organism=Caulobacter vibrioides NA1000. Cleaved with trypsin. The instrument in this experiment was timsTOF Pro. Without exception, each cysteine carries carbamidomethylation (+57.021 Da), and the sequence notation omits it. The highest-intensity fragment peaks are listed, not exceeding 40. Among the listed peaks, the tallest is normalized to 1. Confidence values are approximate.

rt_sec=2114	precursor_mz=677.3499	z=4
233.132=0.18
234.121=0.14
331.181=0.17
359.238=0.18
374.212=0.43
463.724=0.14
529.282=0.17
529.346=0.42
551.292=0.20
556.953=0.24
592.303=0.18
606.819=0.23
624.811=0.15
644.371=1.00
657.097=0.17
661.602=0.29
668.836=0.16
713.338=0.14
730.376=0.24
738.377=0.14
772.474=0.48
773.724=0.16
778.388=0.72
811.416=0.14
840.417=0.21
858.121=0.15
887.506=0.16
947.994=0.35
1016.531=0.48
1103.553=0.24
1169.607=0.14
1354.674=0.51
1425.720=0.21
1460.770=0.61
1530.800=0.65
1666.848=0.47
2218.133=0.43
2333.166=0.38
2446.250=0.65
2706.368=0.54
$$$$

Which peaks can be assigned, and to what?
359.238,y_3 +IAR
529.346,y_5 +AV
644.371,y_6 +D
772.474,y_7 +K
887.506,y_8 +D
1016.531,y_9 +E
730.376,y_13^2
1530.800,y_14 +A
947.994,y_17^2 +NLH
2218.133,y_20 +SHV
2333.166,y_21 +D
778.388,y_21^3
2446.250,y_22 +I
374.212,b_3 +M[+15.9949]LI
713.338,b_6 +DSH
463.724,b_8^2 +VN
233.132,a_2
2706.368,precursor

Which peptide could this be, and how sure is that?
M[+15.9949]LIDSHVNLHAPQFAEDKDAVIAR, 99%